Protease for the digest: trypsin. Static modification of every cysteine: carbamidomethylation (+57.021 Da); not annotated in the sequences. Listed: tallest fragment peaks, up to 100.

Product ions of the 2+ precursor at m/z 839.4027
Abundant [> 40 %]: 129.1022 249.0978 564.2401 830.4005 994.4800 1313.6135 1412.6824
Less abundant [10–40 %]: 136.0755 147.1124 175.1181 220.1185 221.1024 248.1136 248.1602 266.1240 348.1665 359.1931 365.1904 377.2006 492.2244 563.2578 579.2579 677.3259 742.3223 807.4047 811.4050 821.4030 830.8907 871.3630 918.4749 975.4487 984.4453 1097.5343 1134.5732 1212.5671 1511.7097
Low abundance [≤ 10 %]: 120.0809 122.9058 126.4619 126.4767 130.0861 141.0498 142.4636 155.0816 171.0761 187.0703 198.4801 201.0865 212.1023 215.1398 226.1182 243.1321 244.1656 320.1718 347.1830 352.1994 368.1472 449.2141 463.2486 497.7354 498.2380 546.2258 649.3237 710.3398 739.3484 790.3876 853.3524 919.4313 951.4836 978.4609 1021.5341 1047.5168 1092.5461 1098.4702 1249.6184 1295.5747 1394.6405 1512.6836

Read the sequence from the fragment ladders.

Neutral mass 1676.791 Da (precursor m/z 839.4027, 2+).

The y series is read from the C-terminus and starts from water plus a proton (19.018):
y1 147.1124: +128.0946 = K
y2 248.1602: +101.0478 = T
y3 377.2006: +129.0404 = E
y4 492.2244: +115.0238 = possibly D
y5 579.2579: +87.0335 = S
y6 742.3223: +163.0644 = Y
y7 871.3630: +129.0407 = E
y8 984.4453: +113.0823 = L/I
y9 1097.5343: +113.0890 = L/I
y10 1212.5671: +115.0328 = D
y11 1313.6135: +101.0464 = T
y12 1412.6824: +99.0689 = V
Going from the last y ion to the whole peptide (MH+): 265.12 = perhaps H + Q (order unknown)

b series, read from the N-terminus, beginning at a proton (1.007):
b2 266.1240: +265.1167 = perhaps H + Q (order unknown)
b3 365.1904: +99.0664 = V

Partial sequence: [265.1167 Da]VTDLLEYS[115.0238 Da]ETK. L = Leu or Ile.

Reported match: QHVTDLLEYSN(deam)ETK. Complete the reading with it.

QH accounts for the 265.1167 gap (calc. 265.117).
N(deam) accounts for the 115.0238 gap (calc. 115.027).
Peptide mass: 1676.789 Da (calculated).

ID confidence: secure
Identified fragments: 249.0978 b(2)-NH3; 1313.6135 y(11); 830.4005 precursor-H2O++; 1412.6824 y(12); 129.1022 y(1)-H2O; 564.2401 b(5)-NH3; 742.3223 y(6); 984.4453 y(8); 1097.5343 y(9); 248.1136 b(2)-H2O; 871.3630 y(7); 348.1665 b(3)-NH3; 266.1240 b(2); 365.1904 b(3); 830.8907 precursor-NH3++; 579.2579 y(5); 918.4749 b(8)-H2O; 248.1602 y(2); 1212.5671 y(10); 677.3259 b(6)-NH3; 359.1931 y(3)-H2O; 147.1124 y(1); 136.0755 Y immonium; 492.2244 y(4); 563.2578 b(5)-H2O; 377.2006 y(3); 1295.5747 y(11)-H2O; 449.2141 b(4)-NH3; 130.0861 y(1)-NH3; 853.3524 y(7)-H2O; 347.1830 b(3)-H2O; 243.1321 LE internal; 215.1398 LE-CO internal